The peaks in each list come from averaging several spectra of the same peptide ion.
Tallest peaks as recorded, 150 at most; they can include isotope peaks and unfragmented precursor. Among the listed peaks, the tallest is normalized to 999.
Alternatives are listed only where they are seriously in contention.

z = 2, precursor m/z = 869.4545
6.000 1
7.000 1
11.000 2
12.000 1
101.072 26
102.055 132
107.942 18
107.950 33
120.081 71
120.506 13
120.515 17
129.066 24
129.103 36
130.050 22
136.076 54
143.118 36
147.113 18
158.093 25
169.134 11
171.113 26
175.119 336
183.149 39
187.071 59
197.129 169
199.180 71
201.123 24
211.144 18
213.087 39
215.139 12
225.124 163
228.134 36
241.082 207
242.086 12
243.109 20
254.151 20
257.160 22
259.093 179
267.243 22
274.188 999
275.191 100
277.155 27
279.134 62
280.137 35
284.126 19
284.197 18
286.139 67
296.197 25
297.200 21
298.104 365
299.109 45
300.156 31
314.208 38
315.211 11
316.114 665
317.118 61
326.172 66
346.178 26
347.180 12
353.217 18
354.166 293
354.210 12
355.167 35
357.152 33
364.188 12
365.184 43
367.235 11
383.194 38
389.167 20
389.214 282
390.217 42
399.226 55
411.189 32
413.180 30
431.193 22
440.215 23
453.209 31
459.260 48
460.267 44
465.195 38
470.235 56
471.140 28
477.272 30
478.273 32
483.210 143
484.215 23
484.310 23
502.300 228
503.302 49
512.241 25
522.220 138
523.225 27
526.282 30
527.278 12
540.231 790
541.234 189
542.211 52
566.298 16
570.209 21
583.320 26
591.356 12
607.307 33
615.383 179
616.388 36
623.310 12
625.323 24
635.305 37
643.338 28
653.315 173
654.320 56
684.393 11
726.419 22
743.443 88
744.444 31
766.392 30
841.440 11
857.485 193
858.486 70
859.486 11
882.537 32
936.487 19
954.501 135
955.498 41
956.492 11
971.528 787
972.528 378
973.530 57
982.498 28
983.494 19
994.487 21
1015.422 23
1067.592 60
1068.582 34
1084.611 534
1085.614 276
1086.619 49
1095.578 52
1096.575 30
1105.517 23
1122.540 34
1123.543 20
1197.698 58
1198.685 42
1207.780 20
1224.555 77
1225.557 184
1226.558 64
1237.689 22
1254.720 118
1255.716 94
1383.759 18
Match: E[Glu->pyro-Glu]IEEGLIN[Deamidated]NQILDVR - firm
Elemental formula: C75H124N20O27
Protein match: DNA-directed RNA polymerase subunit omega (rpoZ, P0A800)
Location: 53-67
Taxon: Escherichia coli
Residues the ladder does not order: E1-I2
Explained peaks: 175.12 -> y1, 274.19 -> y2, 389.21 -> y3, 502.30 -> y4, 615.38 -> y5, 743.44 -> y6, 857.49 -> y7, 1198.69 -> y10, 225.12 -> b2, 354.17 -> b3, 483.21 -> b4, 540.23 -> b5, 653.32 -> b6, 766.39 -> b7, 158.09 -> y1-NH3, 257.16 -> y2-NH3, 726.42 -> y6-NH3, 954.50 -> y8-H2O, 1067.59 -> y9-H2O, 1237.69 -> y11-H2O, 465.20 -> b4-H2O, 522.22 -> b5-H2O, 635.31 -> b6-H2O, 1105.52 -> b10-H2O, 197.13 -> a2, 326.17 -> a3, 512.24 -> a5, 625.32 -> a6, 143.12 -> internal GL-CO, 171.11 -> internal GL, 187.07 -> internal EG, 241.08 -> internal EE-H2O, 243.11 -> internal NQ, 259.09 -> internal EE, 284.20 -> internal GLI, 298.10 -> internal EEG-H2O, 300.16 -> internal EGL, 316.11 -> internal EEG, 399.23 -> internal GLIN[Deamidated], 101.07 -> immonium Q, 102.06 -> immonium E, 242.09 -> internal EE-H2O iso1, 275.19 -> y2 iso1, 299.11 -> internal EEG-H2O iso1, 317.12 -> internal EEG iso1, 355.17 -> b3 iso1, 390.22 -> y3 iso1, 484.22 -> b4 iso1, 503.30 -> y4 iso1, 523.23 -> b5-H2O iso1, 541.23 -> b5 iso1, 616.39 -> y5 iso1, 654.32 -> b6 iso1, 744.44 -> y6 iso1, 858.49 -> y7 iso1, 859.49 -> y7 iso2, 955.50 -> y8-H2O iso1, 956.49 -> y8-H2O iso2, 1068.58 -> y9-H2O iso1

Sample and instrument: The sample was taken from Escherichia coli. MS/MS fragmentation: HCD.